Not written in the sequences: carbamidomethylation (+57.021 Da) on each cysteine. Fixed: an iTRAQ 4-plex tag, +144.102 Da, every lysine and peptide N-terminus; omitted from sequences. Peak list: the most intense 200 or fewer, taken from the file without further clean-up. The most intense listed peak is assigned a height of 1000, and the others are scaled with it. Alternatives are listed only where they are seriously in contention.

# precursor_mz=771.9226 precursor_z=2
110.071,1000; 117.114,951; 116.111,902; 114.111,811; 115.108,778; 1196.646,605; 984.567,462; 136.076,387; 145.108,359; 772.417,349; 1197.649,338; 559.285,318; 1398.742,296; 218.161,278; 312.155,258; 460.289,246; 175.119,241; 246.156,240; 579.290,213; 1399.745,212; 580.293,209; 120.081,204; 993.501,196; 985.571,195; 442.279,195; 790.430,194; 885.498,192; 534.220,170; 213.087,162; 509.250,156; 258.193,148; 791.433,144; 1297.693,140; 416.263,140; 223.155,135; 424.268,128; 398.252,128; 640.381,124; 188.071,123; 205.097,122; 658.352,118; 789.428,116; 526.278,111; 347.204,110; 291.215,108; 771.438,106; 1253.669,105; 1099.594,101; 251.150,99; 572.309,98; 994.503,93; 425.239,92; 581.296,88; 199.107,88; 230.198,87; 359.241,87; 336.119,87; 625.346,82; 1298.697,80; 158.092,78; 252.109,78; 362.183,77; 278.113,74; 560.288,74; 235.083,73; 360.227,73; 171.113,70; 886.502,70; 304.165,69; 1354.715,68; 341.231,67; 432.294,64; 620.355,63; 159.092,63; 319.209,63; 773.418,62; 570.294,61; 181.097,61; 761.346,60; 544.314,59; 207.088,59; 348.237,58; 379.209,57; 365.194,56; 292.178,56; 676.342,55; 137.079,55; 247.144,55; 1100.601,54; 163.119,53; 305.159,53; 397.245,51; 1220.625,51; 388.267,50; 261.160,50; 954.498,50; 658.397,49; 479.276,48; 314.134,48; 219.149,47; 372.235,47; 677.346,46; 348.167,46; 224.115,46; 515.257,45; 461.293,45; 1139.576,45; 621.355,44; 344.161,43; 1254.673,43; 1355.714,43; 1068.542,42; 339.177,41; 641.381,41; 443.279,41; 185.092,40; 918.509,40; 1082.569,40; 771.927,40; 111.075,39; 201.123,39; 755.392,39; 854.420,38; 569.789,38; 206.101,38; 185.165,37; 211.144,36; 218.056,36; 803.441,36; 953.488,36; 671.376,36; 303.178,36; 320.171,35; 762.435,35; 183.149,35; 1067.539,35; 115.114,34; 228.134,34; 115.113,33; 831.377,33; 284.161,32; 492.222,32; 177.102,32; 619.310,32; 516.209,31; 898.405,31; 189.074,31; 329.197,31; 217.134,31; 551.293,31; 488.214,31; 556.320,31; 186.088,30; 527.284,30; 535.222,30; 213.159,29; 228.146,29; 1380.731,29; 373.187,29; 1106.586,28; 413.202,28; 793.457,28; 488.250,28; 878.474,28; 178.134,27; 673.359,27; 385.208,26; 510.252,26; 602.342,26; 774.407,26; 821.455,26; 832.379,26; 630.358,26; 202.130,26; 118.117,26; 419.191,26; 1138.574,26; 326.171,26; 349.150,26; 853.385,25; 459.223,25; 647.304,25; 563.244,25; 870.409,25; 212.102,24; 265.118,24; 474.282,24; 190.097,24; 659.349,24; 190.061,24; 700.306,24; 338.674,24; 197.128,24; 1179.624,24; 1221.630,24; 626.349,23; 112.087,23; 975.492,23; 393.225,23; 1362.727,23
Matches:
* TTPDVIFVFGFR (99%)
PTMs: only the fixed ones
Calculated mass: 1541.8364 Da
Intensity explained: 48%
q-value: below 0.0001
Source protein: Small ribosomal subunit protein eS24 (Rps24, P62849)
Location: 50-61
Observed mass: 1541.831 Da
Peak assignments: imm R-NH3 at 112.087 | tag reporter at 114.111 | tag reporter at 115.108 | tag reporter at 115.113 | tag reporter at 115.114 | tag reporter at 116.111 | tag reporter at 117.114 | tag reporter iso1 at 118.117 | imm F at 120.081 | whole tag at 145.108 | y1-NH3 at 158.092 | y1 at 175.119 | a1 at 218.161 | b1 at 246.156 | int. VFG at 304.165 | y2-NH3 at 305.159 | int. PDV at 312.155 | int. TPD at 314.134 | a2 at 319.209 | b2-H2O at 329.197 | b2 at 347.204 | int. VIF at 360.227 | y3-NH3 at 362.183 | y3 at 379.209 | int. TPDV at 413.202 | a3 at 416.263 | int. PDVI at 425.239 | y4-NH3 at 509.250 | y4-NH3 iso1 at 510.252 | y4 at 526.278 | y4 iso1 at 527.284 | b4 at 559.285 | b4 iso1 at 560.288 | int. PDVIF at 572.309 | y5 at 625.346 | y5 iso1 at 626.349 | a5 at 630.358 | b5 at 658.352 | int. PDVIFV at 671.376 | y6-NH3 at 755.392 | p++ at 771.927 | y7 at 885.498 | y7 iso1 at 886.502 | b7 at 918.509 | y8 at 984.567 | y8 iso1 at 985.571 | y9-NH3 at 1082.569 | y9 at 1099.594 | y9 iso1 at 1100.601 | y10-NH3 at 1179.624 | y10 at 1196.646 | y10 iso1 at 1197.649 | y11 at 1297.693 | y11 iso1 at 1298.697

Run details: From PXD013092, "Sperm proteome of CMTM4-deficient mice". Source organism: Mus musculus. Experimental condition: material: sperm; itraq mix: Cmtm4 knockout and wild type. The protease used was trypsin. Data were collected on Q Exactive.